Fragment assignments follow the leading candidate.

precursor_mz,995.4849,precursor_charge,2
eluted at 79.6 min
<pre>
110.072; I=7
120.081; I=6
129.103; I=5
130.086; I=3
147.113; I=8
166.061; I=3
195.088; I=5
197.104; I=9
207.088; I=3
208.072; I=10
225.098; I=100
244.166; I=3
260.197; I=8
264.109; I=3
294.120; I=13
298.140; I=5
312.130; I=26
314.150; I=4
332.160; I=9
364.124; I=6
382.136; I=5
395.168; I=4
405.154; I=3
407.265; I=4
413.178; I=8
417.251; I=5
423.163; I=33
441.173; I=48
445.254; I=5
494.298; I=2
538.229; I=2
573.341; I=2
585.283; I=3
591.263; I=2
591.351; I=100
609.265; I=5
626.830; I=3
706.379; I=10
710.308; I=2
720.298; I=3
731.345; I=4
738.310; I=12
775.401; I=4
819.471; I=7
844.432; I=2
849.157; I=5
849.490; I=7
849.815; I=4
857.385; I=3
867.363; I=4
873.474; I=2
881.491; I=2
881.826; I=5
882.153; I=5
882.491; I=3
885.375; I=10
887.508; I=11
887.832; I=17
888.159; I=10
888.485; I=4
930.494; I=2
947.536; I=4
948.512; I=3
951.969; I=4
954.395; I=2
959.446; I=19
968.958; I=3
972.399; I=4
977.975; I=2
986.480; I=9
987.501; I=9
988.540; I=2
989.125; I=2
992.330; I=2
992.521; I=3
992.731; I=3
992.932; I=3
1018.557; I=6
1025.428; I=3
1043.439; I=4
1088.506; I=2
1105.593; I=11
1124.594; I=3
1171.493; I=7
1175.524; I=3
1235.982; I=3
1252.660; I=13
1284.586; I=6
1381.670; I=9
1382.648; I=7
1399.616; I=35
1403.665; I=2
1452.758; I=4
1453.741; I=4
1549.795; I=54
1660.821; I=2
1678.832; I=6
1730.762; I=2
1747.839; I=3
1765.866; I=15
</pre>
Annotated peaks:
147.113,y1+
260.197,y2+
407.265,y3+
494.298,y4+
591.351,y5+
706.379,y6+
819.471,y7+
1018.557,y9+
1105.593,y10+
1252.660,y11+
626.830,y11++
1549.795,y14+
775.401,y14++
1678.832,y15+
1765.866,y16+
951.969,y17++
225.098,b2+
312.130,b3+
441.173,b4+
538.229,b5+
609.265,b6+
738.310,b7+
885.375,b8+
972.399,b9+
1043.439,b10+
1171.493,b11+
1284.586,b12+
1399.616,b13+
1730.762,b16+
129.103,y1-H2O+
130.086,y1-NH3+
573.341,y5-H2O+
930.494,y8-NH3+
1660.821,y15-H2O+
1747.839,y16-H2O+
207.088,b2-H2O+
294.120,b3-H2O+
423.163,b4-H2O+
720.298,b7-H2O+
867.363,b8-H2O+
954.395,b9-H2O+
1025.428,b10-H2O+
857.385,b16-NH3++
197.104,a2+
413.178,a4+
710.308,a7+
986.480,precursor-H2O++
298.140,internal-EPA
314.150,internal-PSF-H2O
332.160,internal-PSF
110.072,imm H
120.081,imm F
ID: SHSEPAEFSAQLDPSFIK
Certainty: firm, 99%
Other contenders: -
Modifications: none
Formula: C89H132N22O30
Theoretical neutral mass: 1988.9480 Da
Precursor error: +3.7 ppm
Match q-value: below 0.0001
Protein: 3-mercaptopyruvate sulfurtransferase (Mpst, Q99J99)
Residues: 147-164
Protein's organism: Mus musculus
Order not fixed by the main ion series: none

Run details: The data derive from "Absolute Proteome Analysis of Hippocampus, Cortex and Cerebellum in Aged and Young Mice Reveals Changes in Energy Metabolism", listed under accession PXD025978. Material from Mus musculus was analysed. Sample conditions: strain: C57BL/10J; extract: SDS lysate, MED FASP LysC and trypsin digest. Digestion of the proteins employed trypsin. The peptide ions were fragmented by HCD; the mass spectrometer was Q Exactive HF.